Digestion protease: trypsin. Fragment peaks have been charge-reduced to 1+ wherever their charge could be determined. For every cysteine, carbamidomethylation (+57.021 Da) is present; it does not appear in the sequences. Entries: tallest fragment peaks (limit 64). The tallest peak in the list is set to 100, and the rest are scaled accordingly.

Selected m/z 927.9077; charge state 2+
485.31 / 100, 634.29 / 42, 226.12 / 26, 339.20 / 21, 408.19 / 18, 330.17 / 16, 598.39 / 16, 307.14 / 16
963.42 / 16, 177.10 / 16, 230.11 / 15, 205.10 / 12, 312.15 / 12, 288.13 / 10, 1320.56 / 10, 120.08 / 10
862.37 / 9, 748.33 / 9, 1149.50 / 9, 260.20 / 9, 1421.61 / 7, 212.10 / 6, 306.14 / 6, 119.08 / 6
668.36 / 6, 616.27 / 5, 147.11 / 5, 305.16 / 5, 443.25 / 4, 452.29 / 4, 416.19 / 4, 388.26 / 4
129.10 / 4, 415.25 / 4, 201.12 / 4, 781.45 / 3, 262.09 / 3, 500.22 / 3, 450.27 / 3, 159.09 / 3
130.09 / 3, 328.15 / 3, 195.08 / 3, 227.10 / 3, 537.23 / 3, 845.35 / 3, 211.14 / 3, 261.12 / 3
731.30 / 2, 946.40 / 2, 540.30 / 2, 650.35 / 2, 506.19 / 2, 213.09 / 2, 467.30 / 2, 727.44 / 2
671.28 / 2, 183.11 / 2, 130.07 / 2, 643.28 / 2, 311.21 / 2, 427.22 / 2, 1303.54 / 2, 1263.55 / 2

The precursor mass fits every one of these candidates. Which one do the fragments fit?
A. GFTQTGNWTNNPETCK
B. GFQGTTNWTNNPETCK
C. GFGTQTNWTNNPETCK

A
Series b and y, matched ions: 14 for A, 11 for B and 11 for C.

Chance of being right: 0.99
Peak annotations: immonium F 120.08 | y1-H2O 129.10 | y1-NH3 130.09 | y1 147.11 | immonium W 159.09 | a2 177.10 | b2 205.10 | int. NP 212.10 | int. PE 227.10 | int. TQ 230.11 | int. TC 262.09 | b3-H2O 288.13 | b3 306.14 | y2 307.14 | int. PET 328.15 | y3 408.19 | b4-H2O 416.19 | y4 537.23 | y5-H2O 616.27 | y5 634.29 | y6-NH3 731.30 | y6 748.33 | y7-NH3 845.35 | y7 862.37 | y8-NH3 946.40 | y8 963.42 | y9 1149.50 | y10 1263.55 | y11-NH3 1303.54 | y11 1320.56 | y12 1421.61